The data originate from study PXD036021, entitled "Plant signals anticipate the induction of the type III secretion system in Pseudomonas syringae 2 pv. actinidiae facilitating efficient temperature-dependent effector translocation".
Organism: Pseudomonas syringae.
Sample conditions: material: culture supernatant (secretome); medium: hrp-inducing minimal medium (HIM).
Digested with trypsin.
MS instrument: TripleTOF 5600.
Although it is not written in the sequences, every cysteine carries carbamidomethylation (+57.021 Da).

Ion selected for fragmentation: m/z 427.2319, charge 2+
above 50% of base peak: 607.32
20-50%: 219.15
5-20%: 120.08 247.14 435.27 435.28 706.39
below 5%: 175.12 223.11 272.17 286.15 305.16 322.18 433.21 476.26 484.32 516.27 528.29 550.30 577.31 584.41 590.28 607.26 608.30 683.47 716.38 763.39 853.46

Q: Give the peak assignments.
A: 120.08 immonium F | 175.12 y1 | 219.15 a2 | 247.14 b2 | 305.16 y2-NH3 | 322.18 y2 | 435.27 y3 | 550.30 y4 | 590.28 y5-NH3 | 607.32 y5 | 706.39 y6 | 853.46 prec

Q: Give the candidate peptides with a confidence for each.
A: FVGDLFR - 99%

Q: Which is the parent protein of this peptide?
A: Sulfate ABC transporter substrate-binding protein (GIV53_21725, A0A9Q4A868), residues 179 to 185; number of other genes with the same peptide: 2.